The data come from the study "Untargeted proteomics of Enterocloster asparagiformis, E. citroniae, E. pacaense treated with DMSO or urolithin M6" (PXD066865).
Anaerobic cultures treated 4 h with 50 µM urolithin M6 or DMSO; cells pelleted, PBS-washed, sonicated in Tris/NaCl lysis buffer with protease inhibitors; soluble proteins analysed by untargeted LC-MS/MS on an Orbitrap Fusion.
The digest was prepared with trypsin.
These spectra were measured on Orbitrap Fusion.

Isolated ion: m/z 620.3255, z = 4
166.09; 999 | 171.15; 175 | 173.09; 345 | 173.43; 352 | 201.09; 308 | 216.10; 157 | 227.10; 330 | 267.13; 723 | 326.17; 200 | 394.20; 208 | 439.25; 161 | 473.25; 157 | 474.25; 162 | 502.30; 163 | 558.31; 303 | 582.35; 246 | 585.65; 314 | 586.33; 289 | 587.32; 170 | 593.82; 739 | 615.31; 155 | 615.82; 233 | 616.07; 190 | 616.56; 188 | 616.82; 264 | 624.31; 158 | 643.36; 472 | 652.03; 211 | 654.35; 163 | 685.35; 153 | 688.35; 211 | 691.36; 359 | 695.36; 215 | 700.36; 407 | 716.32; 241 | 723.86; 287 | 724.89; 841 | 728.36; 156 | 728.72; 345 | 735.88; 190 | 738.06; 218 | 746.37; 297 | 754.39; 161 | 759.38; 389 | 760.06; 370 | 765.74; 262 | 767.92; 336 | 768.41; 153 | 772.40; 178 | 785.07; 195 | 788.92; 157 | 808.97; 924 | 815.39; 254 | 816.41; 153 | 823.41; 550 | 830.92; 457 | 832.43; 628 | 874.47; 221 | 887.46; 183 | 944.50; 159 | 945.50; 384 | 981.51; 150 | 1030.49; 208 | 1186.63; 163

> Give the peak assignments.
166.09 is y1; 267.13 is y2; 326.17 is internal PEV; 439.25 is internal PEVL; 615.31 is b11-18^2; 615.82 is prec-18^4; 616.07 is prec-17^4; 624.31 is b11^2; 688.35 is b12^2; 700.36 is b19^3; 723.86 is b13^2; 738.06 is b20^3; 746.37 is y20^3; 759.38 is b14^2; 823.41 is b15^2; 887.46 is b16^2; 944.50 is y8-17; 981.51 is b9

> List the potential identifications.
1. KLHVYAGPDHEQAAQKPEVLTF (99%)